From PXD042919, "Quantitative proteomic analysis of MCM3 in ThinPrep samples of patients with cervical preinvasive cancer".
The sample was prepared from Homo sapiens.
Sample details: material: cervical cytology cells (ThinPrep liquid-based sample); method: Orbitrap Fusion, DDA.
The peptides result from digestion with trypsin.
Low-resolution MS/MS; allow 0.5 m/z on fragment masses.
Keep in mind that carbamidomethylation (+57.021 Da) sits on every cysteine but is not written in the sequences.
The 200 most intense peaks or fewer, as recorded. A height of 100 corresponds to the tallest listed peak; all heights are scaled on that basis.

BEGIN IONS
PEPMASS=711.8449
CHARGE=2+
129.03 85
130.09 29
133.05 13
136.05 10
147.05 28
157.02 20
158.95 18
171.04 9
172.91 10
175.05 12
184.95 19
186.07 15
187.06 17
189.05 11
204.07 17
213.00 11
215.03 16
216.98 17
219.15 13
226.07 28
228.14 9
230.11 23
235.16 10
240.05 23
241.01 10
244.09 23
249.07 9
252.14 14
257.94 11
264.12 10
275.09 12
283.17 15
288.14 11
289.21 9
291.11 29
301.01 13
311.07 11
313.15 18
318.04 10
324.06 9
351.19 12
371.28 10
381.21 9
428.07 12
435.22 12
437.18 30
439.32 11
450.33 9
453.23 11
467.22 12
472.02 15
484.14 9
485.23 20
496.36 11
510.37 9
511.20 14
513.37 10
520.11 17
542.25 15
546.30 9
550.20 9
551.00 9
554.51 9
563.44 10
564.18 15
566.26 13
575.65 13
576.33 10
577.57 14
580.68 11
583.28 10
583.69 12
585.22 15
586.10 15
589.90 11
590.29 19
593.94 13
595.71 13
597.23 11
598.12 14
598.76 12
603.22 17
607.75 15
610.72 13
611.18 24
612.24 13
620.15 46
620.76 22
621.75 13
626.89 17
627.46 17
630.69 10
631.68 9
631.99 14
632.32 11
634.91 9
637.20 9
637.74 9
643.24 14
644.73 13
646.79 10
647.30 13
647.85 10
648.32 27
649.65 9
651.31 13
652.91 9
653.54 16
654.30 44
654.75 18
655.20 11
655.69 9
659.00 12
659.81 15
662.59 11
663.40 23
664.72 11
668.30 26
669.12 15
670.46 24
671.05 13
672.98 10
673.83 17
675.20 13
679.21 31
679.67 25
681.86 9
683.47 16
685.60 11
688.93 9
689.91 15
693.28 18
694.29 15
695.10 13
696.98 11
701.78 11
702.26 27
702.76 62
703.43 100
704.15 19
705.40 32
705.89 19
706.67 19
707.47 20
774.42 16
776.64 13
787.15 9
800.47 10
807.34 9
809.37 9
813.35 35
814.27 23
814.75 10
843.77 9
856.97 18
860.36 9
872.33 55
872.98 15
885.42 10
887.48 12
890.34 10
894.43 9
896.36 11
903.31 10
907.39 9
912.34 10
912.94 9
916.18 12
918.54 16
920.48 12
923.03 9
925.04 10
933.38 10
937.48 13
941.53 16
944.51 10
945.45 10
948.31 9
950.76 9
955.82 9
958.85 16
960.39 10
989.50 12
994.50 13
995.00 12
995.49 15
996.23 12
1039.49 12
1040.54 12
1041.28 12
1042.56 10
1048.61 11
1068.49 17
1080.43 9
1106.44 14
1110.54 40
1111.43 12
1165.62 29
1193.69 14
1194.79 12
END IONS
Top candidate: SPKDGYQENISGK
Est. probability: 0.99
Next best: none close
Modifications: none; Elemental formula: C60H95N17O23; Calculated mass: 1421.6787 Da; Matched intensity: 16%; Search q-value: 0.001; Protein match: Sciellin (SCEL, O95171); Precursor neutral mass: 1421.675 Da; Order not fixed by the main ion series: S1-P2, E8-I10
Assignments:
* 129.03 = y1-H2O
* 702.76 = p-H2O^2
* 620.15 = y11^2
* 1110.54 = y10
* 291.11 = y3
* 147.05 = y1
* 648.32 = b6
* 157.02 = a2
* 485.23 = b5
* 184.95 = b2
* 313.15 = b3
* 204.07 = y2
* 995.49 = y9
* 647.30 = y6
* 467.22 = b5-H2O
* 428.07 = b4
* 1111.43 = y10 M+1
* 136.05 = Y immonium